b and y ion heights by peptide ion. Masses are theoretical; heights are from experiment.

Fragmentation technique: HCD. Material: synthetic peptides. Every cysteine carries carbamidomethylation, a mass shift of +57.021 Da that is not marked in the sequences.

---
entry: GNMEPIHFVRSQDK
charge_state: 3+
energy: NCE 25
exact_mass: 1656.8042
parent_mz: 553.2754
MZ: [147.113,172.072,303.112,432.155,508.767,565.309,613.836,678.357,743.877,756.357,879.468,1016.527]
i: [2.00,17.00,7.00,4.00,10.00,3.00,100.00,28.00,34.01,1.00,2.00,1.00]
annotation: ["y1","b2","b3","b4","y8^2","y9^2","y10^2","y11^2","y12^2","b13^2","y7","y8"]

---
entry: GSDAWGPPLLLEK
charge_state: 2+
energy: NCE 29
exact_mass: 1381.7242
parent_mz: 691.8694
MZ: [145.061,147.113,260.088,276.155,331.125,389.239,405.260,502.324,517.204,526.811,574.226,712.460,809.513,866.535,1052.614,1123.651]
i: [4.00,7.00,31.01,6.00,28.00,7.00,7.00,6.00,16.00,2.00,8.00,6.00,58.01,100.00,35.01,3.00]
annotation: ["b2","y1","b3","y2","b4","y3","y7^2","y4","b5","y9^2","b6","y6","y7","y8","y9","y10"]

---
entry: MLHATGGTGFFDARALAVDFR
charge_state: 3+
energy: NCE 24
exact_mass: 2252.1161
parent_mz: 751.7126
MZ: [322.187,382.191,453.228,509.793,554.276,821.920,850.431,900.955,936.474,966.475,1235.551]
i: [100.00,45.44,27.26,45.44,18.18,9.09,54.53,81.82,81.82,72.70,9.09]
annotation: ["y2","b3","b4","y9^2","b5","y15^2","y16^2","y17^2","y18^2","b19^2","b12"]

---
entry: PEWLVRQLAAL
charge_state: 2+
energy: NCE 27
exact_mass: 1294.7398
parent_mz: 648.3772
MZ: [132.102,203.139,227.103,274.176,391.221,413.182,455.251,511.793,526.266,547.311,582.830,625.334,671.420,770.488,781.436,883.572,909.494,1022.578,1069.652,1093.615,1164.652,1198.694]
i: [23.00,32.01,62.99,8.00,3.00,31.01,37.99,52.98,23.00,100.00,58.98,10.00,27.00,37.99,7.00,30.00,11.00,24.00,64.99,37.01,15.00,18.99]
annotation: ["y1","y2","b2","y3","b6^2","b3","b7^2","b8^2","b4","b9^2","b10^2","b5","y6","y7","b6","y8","b7","b8","y9","b9","b10","y10"]

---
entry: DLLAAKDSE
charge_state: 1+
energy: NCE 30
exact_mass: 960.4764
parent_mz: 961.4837
MZ: [229.118,342.202,413.239,478.214,484.277,549.251,620.289,727.398,733.373,814.430,846.457]
i: [50.98,100.00,87.01,99.02,39.99,68.02,46.00,58.01,17.00,22.00,6.00]
annotation: ["b2","b3","b4","y4","b5","y5","y6","b7","y7","b8","y8"]

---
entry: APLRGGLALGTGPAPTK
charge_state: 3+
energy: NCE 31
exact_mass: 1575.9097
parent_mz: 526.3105
MZ: [147.113,169.097,248.160,257.155,285.666,333.208,336.190,345.213,368.727,416.250,425.269,438.282,495.304,513.303,552.325,570.325,665.409,671.372,704.917,728.394,736.446,753.444,841.478,849.531,906.552,912.515,1007.600,1064.621]
i: [6.00,3.00,4.00,9.00,5.00,16.00,4.00,40.99,13.00,7.00,3.00,3.00,5.00,29.00,4.00,37.01,42.99,21.00,5.00,75.98,100.00,5.00,13.00,18.01,14.00,1.00,1.00,1.00]
annotation: ["y1","b2","y2","y5^2","y6^2","b7^2","y7^2","y3","b8^2","y4","b9^2","b4","b5","y5","b6","y6","b7","y7","y15^2","y8","b8","y16^2","y9","b9","b10","y10","b11","b12"]

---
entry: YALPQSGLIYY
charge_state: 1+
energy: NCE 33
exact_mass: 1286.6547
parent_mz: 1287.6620
MZ: [235.108,345.145,348.192,445.245,458.229,573.303,660.335,715.366,717.357,830.441,940.477,943.525,1053.562,1106.588]
i: [64.01,31.01,37.99,10.00,6.00,17.00,14.00,8.00,99.02,100.00,77.00,21.00,7.00,3.00]
annotation: ["b2","y2","b3","b4","y3","b5","b6","y6","b7","b8","y8","b9","y9","b10"]

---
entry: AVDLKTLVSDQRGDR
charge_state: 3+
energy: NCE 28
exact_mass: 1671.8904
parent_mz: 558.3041
MZ: [171.113,175.119,286.140,316.167,347.167,371.229,399.224,417.197,466.731,523.273,527.319,573.797,628.366,631.327,637.844,694.386,741.451,749.897,751.900,801.434,840.519,1042.578]
i: [18.01,14.00,39.99,100.00,2.00,7.00,7.00,3.00,7.00,16.00,2.00,89.99,3.00,3.00,56.01,24.00,2.00,5.00,72.02,2.00,2.00,7.00]
annotation: ["b2","y1","b3","y5^2","y3","b7^2","b4","y7^2","y8^2","y9^2","b5","y10^2","b6","y5","y11^2","y12^2","b7","b14^2","y13^2","y14^2","b8","b10"]

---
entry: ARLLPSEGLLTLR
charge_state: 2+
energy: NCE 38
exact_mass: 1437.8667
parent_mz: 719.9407
MZ: [175.119,228.146,288.203,341.230,389.251,412.735,454.314,469.277,493.287,502.335,549.830,576.343,638.398,672.440,684.422,767.441,801.483,824.462,888.515,937.547,985.568,1050.631,1098.652,1151.678,1211.736]
i: [52.00,22.00,6.00,9.00,6.00,9.00,15.00,4.00,10.00,5.00,1.00,2.00,2.00,28.00,2.00,13.00,6.00,28.00,12.00,26.00,100.00,12.00,22.00,8.00,23.00]
annotation: ["y1","b2","y2","b3","y3","b8^2","b4","b9^2","y9^2","y4","y10^2","b11^2","b6","y6","y12^2","b7","y7","b8","y8","b9","y9","b10","y10","b11","y11"]